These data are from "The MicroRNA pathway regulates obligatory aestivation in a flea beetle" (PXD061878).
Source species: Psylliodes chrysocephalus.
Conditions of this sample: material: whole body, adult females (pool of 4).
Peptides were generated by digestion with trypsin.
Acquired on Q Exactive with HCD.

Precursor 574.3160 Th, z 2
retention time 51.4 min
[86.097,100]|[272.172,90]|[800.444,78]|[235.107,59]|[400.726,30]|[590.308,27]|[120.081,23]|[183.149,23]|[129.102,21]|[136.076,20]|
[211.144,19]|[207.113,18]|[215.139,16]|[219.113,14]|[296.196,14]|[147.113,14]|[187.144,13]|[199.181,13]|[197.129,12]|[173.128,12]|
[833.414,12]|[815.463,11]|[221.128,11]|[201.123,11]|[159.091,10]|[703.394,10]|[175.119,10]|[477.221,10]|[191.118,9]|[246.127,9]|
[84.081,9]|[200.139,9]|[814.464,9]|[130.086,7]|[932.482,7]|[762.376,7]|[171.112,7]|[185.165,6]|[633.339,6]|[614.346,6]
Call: YAIPIIMNGR
Match confidence: 0.99
Formula: C52H86N14O13S | Calculated monoisotopic mass: 1146.6219 Da | Intensity explained: 51% | Bond coverage: 6 of 9 | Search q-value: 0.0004 | Protein's organism: Psylliodes chrysocephalus | Observed mass: 1146.617 Da | Residues whose order the peaks leave open: Y1-A2, M7-G9
Annotated peaks: 175.12 = y1; 477.22 = y4; 590.31 = y5; 703.39 = y6; 800.44 = y7; 400.73 = y7^2; 235.11 = b2; 207.11 = a2; 183.15 = internal IP-CO; 211.14 = internal IP; 86.10 = imm(L/I); 136.08 = imm(Y)